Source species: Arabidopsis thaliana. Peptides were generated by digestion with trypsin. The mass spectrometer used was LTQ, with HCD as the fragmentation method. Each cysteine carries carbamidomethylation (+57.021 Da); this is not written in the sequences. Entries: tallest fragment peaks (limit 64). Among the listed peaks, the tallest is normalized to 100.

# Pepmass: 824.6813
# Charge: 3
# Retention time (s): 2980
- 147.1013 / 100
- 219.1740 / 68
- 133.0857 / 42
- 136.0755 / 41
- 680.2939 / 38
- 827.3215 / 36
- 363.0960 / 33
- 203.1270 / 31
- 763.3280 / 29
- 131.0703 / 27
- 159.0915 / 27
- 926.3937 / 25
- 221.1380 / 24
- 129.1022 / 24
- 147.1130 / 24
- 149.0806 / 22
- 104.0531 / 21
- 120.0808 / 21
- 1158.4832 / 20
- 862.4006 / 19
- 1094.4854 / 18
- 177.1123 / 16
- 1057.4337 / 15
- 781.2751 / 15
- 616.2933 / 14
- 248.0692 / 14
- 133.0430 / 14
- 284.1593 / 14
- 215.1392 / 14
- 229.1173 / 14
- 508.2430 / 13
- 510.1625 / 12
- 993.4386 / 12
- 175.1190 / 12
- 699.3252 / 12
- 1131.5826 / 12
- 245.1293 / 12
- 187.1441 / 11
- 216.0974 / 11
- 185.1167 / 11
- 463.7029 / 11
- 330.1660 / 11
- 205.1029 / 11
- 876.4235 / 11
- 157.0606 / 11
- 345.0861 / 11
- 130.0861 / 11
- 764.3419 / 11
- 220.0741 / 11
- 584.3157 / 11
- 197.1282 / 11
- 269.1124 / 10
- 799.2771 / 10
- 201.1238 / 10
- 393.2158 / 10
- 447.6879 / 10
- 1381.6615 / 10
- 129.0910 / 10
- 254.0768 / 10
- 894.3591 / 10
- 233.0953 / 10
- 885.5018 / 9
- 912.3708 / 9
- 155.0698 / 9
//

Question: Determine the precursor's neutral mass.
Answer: By the relation M = (m/z − 1.00728) × 3, M is 2471.022 Da.

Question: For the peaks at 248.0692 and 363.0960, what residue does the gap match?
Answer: The spacing comes out at 115.0268. That corresponds to aspartate (D), residue mass 115.0269.

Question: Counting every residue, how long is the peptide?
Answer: A total of 22 residues.

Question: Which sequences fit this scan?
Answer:
- CSDFSTTIDSSLTMVM[Oxidation]GDDM[Oxidation]VK	0.99

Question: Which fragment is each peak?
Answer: 104.05 (Imm-M) | 120.08 (Imm-F) | 129.10 (y1-H2O) | 130.09 (y1-NH3) | 133.04 (a1) | 147.11 (y1) | 220.07 (a2) | 248.07 (b2) | 330.17 (int. TID) | 345.09 (b3-H2O) | 363.10 (b3) | 393.22 (y3) | 463.70 (y8^2+) | 508.24 (y4) | 510.16 (b4) | 616.29 (y6-CH4SO) | 680.29 (y6) | 763.33 (y7-CH4SO) | 781.28 (b7-H2O) | 827.32 (y7) | 862.40 (y8-CH4SO) | 894.36 (b8-H2O) | 912.37 (b8) | 926.39 (y8) | 993.44 (y9-CH4SO) | 1057.43 (y9) | 1094.49 (y10-CH4SO) | 1158.48 (y10)

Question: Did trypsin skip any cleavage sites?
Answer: There are none.

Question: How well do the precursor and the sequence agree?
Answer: Theoretical m/z = 824.6810, thus error = +0.3 ppm.

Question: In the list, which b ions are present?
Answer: b2, b3, b4 and b8.